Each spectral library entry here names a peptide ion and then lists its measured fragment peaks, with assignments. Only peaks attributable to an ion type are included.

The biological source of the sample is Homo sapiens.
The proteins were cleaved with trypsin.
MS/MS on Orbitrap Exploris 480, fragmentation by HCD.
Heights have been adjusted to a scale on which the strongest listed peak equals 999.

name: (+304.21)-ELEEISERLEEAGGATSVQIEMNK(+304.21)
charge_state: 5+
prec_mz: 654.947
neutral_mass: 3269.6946
mz: [305.214,434.257,451.320,547.341,565.363,676.383,696.405,766.911,805.426,825.447,831.431,866.949,895.461,923.972,959.492,1044.523]
RelativeIntensity: [259,219,999,241,499,228,484,139,290,195,300,94,95,349,156,114]
ann: ["cleaved tag","b1","y1","b2","y2","b3","y3","b10(2+)","b4","y4","b11(2+)","b12(2+)","b13(2+)","b14(2+)","b15(2+)","b17-H2O(2+)"]
Assignment confidence: very high

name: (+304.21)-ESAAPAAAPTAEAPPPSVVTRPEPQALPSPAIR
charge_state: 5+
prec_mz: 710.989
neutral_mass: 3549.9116
mz: [141.102,169.097,171.113,175.119,181.097,199.108,201.087,240.134,252.134,270.145,311.171,320.692,399.187,434.257,456.293,470.224,521.289,592.326,635.368,640.378,663.363,671.381,816.465,831.454,902.490,909.515,958.042,973.527,998.058,1006.568,1046.587,1049.610,1055.094,1090.613,1275.706]
RelativeIntensity: [112,208,82,147,127,107,60,188,125,78,62,55,172,60,91,141,72,365,63,505,999,172,84,137,176,140,500,319,67,368,56,99,410,81,107]
ann: ["internal-AP-CO","internal-AP","internal-PT-CO","y1","internal-PT-H2O","internal-PT","internal-AE","internal-AAP","internal-APT-H2O","internal-APT","internal-AAPA","y6(2+)","internal-PTAE","b1","y4","internal-PTAEA","b2","b3","a4","y6","b4","y19(3+)","y15(2+)","b6","b7","y17(2+)","y18(2+)","b8","y19-NH3(2+)","y19(2+)","y20-NH3(2+)","y10","y20(2+)","y21(2+)","y12"]
Assignment confidence: very high

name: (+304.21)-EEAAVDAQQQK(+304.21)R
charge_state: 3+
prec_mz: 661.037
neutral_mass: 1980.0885
mz: [175.119,305.214,434.257,531.821,563.299,634.337,705.374,774.427,804.442,919.469,1062.634,1177.662,1276.731,1347.768,1418.805]
RelativeIntensity: [754,304,425,999,421,542,805,181,236,748,511,499,266,333,200]
ann: ["y1","cleaved tag","b1","y6(2+)","b2","b3","b4","y11(2+)","b5","b6","y6","y7","y8","y9","y10"]
Assignment confidence: very high

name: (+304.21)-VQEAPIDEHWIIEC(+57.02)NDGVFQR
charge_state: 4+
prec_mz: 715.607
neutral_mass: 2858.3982
mz: [110.071,120.081,159.091,175.119,267.109,303.177,305.214,326.171,376.288,382.135,404.282,450.245,532.341,592.272,606.336,633.389,661.384,662.346,721.362,732.421,755.385,778.351,811.928,835.405,995.436,1186.626]
RelativeIntensity: [795,286,298,524,163,179,167,198,166,157,957,709,805,293,988,181,999,515,283,590,273,272,182,218,188,330]
ann: ["imm(H)","imm(F)","imm(W)","y1","internal-EH","y2","cleaved tag","internal-PID","a1","internal-DEH","b1","y3","b2","internal-PIDEH","y5","a3","b3","b9(2+)","y6","b4","b10(2+)","internal-PIDEHW","b11(2+)","y7","y8","b8"]
Assignment confidence: very high